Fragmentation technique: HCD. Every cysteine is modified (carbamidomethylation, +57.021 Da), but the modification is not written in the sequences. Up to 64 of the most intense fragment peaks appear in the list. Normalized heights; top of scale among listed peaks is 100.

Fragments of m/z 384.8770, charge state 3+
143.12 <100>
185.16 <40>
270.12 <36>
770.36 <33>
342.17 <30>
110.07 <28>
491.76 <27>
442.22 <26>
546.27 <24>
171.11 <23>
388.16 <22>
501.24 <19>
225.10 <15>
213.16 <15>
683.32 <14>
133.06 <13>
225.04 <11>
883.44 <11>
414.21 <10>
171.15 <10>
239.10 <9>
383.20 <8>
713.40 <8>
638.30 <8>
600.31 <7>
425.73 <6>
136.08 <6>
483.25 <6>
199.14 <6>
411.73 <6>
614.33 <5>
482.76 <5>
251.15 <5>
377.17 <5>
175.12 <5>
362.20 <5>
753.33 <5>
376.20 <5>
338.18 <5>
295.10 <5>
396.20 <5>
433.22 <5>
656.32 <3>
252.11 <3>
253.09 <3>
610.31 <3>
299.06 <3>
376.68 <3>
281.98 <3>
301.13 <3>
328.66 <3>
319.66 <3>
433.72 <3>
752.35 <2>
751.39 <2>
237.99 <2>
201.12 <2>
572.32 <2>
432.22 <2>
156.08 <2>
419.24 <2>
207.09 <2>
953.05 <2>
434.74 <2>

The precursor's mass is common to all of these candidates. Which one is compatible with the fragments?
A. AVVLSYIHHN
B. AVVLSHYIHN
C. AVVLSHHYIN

AVVLSHYIHN, candidate B.

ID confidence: near certain, 99%
Peak labels:
* 133.06 = y1+
* 270.12 = y2+
* 383.20 = y3+
* 546.27 = y4+
* 683.32 = y5+
* 342.17 = y5++
* 770.36 = y6+
* 883.44 = y7+
* 442.22 = y7++
* 491.76 = y8++
* 171.11 = b2+
* 252.11 = y2-H2O+
* 253.09 = y2-NH3+
* 753.33 = y6-NH3+
* 376.68 = y6-H2O++
* 377.17 = y6-NH3++
* 433.22 = y7-H2O++
* 482.76 = y8-H2O++
* 483.25 = y8-NH3++
* 143.12 = a2+
* 171.15 = internal VV-CO
* 185.16 = internal VL-CO
* 199.14 = internal VV
* 201.12 = internal LS
* 207.09 = internal SH-H2O
* 213.16 = internal VL
* 225.10 = internal SH
* 251.15 = internal IH
* 301.13 = internal HY
* 338.18 = internal LSH
* 388.16 = internal SHY
* 414.21 = internal HYI
* 501.24 = internal LSHY
* 110.07 = imm(H)
* 136.08 = imm(Y)